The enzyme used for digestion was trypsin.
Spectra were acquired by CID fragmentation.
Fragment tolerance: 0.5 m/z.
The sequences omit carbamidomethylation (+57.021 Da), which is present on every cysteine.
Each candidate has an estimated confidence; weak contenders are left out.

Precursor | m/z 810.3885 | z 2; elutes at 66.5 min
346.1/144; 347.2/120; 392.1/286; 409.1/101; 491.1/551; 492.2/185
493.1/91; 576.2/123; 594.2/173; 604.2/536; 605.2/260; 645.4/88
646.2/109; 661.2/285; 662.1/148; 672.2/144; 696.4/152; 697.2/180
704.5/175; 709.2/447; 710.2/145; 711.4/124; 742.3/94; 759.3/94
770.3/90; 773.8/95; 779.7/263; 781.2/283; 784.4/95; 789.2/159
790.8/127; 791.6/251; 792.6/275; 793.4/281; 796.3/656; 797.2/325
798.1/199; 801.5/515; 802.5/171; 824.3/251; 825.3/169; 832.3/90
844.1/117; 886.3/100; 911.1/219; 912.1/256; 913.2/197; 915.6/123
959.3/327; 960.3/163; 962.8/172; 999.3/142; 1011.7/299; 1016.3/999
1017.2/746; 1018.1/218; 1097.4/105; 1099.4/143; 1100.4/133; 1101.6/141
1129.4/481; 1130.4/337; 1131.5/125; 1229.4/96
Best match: DLYVLGYSDTFNGR (prob. 99%)
Modifications: none
Molecular formula: C73H106N18O24
Calculated mass: 1618.7627 Da
Bond coverage: 9 of 13
Measured neutral mass: 1618.762 Da
Marked peaks:
346.1/144 "y3"; 347.2/120 "?"; 392.1/286 "b3"; 409.1/101 "?"; 491.1/551 "b4"; 492.2/185 "b4+i"
493.1/91 "?"; 576.2/123 "a5 or y5-H2O"; 594.2/173 "y5"; 604.2/536 "b5"; 605.2/260 "b5+i"; 645.4/88 "?"
646.2/109 "?"; 661.2/285 "b6"; 662.1/148 "b6+i"; 672.2/144 "?"; 696.4/152 "y12(2+)"; 697.2/180 "?"
704.5/175 "?"; 709.2/447 "y6"; 710.2/145 "y6+i"; 711.4/124 "?"; 742.3/94 "?"; 759.3/94 "?"
770.3/90 "?"; 773.8/95 "?"; 779.7/263 "?"; 781.2/283 "?"; 784.4/95 "?"; 789.2/159 "?"
790.8/127 "?"; 791.6/251 "?"; 792.6/275 "?"; 793.4/281 "?"; 796.3/656 "y7"; 797.2/325 "y7+i"
798.1/199 "?"; 801.5/515 "precursor-H2O(2+)"; 802.5/171 "?"; 824.3/251 "b7"; 825.3/169 "b7+i"; 832.3/90 "?"
844.1/117 "?"; 886.3/100 "?"; 911.1/219 "?"; 912.1/256 "?"; 913.2/197 "?"; 915.6/123 "?"
959.3/327 "y8"; 960.3/163 "y8+i"; 962.8/172 "?"; 999.3/142 "y9-NH3"; 1011.7/299 "?"; 1016.3/999 "y9"
1017.2/746 "y9+i"; 1018.1/218 "?"; 1097.4/105 "?"; 1099.4/143 "?"; 1100.4/133 "?"; 1101.6/141 "?"
1129.4/481 "y10"; 1130.4/337 "y10+i"; 1131.5/125 "?"; 1229.4/96 "?"